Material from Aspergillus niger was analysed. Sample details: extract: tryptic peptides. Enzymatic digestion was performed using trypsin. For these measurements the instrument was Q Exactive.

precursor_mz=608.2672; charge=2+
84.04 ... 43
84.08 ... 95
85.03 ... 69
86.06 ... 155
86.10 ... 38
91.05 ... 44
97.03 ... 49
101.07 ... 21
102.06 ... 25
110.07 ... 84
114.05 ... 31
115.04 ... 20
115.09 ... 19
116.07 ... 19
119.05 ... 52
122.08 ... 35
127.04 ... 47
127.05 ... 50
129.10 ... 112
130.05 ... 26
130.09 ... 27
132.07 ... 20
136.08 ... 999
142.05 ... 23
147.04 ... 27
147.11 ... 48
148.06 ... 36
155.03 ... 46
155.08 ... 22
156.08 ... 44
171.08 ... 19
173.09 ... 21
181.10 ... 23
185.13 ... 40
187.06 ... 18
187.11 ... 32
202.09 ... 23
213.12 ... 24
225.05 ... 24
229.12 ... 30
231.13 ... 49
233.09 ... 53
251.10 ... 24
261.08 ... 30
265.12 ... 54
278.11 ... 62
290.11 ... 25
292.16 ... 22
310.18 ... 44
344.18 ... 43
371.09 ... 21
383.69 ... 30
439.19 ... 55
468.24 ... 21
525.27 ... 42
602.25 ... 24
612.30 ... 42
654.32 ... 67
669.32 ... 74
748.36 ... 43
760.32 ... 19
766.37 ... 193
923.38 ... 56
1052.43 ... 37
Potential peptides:
1. GDYNPGSGGTYK	99%
Chemical formula: C52H74N14O20; Theoretical neutral mass: 1214.5204 Da; Mass error: -0.4 ppm; Bonds covered: 7 of 11; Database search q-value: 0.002; Measured neutral mass: 1214.520 Da; Specificity: one end was not made by the enzyme
Ion assignments: 84.08 is immonium K-NH3 | 129.10 is y1-H2O | 130.09 is y1-NH3 | 136.08 is immonium Y | 147.11 is y1 | 155.08 is int. PG | 265.12 is int. TY | 278.11 is int. YN | 292.16 is y2-H2O | 310.18 is y2 | 383.69 is y8++ | 468.24 is y4 | 525.27 is y5 | 612.30 is y6 | 669.32 is y7 | 748.36 is y8-H2O | 766.37 is y8